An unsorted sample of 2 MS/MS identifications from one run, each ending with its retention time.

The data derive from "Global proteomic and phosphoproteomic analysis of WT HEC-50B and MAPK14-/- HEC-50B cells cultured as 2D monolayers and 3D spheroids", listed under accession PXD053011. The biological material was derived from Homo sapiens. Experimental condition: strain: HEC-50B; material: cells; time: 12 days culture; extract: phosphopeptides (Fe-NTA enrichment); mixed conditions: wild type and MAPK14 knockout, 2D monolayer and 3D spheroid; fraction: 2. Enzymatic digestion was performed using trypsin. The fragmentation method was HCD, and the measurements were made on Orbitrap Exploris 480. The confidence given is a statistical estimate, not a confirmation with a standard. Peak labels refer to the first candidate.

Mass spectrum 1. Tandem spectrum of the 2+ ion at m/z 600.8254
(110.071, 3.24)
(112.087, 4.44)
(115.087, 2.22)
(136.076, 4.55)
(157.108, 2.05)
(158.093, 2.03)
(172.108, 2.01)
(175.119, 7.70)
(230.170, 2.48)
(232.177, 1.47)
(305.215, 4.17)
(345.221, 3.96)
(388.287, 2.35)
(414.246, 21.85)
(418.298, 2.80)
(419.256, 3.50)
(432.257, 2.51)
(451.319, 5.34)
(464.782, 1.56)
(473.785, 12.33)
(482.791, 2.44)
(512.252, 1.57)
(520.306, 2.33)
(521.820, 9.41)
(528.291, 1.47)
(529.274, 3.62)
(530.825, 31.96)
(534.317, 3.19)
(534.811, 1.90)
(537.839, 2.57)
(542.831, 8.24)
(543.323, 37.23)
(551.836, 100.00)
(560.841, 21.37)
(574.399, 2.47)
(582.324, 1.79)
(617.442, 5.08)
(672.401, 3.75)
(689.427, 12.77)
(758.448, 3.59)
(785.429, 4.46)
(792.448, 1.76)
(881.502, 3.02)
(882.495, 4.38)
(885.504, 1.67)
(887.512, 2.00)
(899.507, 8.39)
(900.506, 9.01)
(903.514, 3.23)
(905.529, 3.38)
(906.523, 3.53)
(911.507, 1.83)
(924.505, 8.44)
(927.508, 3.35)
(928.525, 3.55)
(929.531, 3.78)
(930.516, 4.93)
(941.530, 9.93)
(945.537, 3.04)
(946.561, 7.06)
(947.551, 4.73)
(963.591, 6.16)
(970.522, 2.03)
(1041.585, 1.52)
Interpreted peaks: 175.119 is y1, 345.221 is y3, 418.298 is b1, 574.399 is b2, 689.427 is b3, 157.108 is y1-H2O, 158.093 is y1-NH3, 414.246 is y4-H3PO4, 529.274 is y5-H3PO4, 672.401 is b3-NH3, 758.448 is b4-H3PO4, 464.782 is b6-H3PO4^2, 551.836 is precursor-H3PO4^2, 112.087 is imm R-NH3, 305.215 is tag ion
Call: (tmtpro)-LRDS(ph)LGR
Estimated probability: 0.98
tR = 35.0 min

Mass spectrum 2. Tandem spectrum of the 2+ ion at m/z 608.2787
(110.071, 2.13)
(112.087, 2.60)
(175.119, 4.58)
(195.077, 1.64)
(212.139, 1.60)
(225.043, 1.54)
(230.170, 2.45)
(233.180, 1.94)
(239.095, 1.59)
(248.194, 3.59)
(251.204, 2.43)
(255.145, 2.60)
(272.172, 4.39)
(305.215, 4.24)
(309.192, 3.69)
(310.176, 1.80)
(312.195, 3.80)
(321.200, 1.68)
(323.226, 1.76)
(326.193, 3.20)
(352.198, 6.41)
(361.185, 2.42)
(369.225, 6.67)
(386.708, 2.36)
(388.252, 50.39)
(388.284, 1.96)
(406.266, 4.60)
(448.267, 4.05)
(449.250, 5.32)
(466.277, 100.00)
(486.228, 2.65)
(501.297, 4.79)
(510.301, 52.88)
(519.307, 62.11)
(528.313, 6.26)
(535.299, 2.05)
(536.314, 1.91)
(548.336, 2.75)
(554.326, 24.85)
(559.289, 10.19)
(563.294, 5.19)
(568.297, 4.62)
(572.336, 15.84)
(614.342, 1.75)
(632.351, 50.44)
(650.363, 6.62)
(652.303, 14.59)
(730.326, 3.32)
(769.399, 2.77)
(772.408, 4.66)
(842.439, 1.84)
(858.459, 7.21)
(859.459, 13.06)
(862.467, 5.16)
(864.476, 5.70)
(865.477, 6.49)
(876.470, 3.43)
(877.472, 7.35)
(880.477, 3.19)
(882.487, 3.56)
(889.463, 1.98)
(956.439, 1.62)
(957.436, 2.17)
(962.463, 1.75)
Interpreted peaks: 175.119 is y1, 272.172 is y2, 369.225 is y3, 466.277 is y4, 730.326 is y6, 486.228 is b1, 255.145 is y2-NH3, 352.198 is y3-NH3, 448.267 is y4-H2O, 449.250 is y4-NH3, 535.299 is y5-H3PO4, 632.351 is y6-H3PO4, 652.303 is b3-H3PO4, 559.289 is precursor-H3PO4^2, 112.087 is imm R-NH3, 305.215 is tag ion
Call: (tmtpro)-T(ph)PS(ph)PPPR
Estimated probability: 0.99
tR = 25.9 min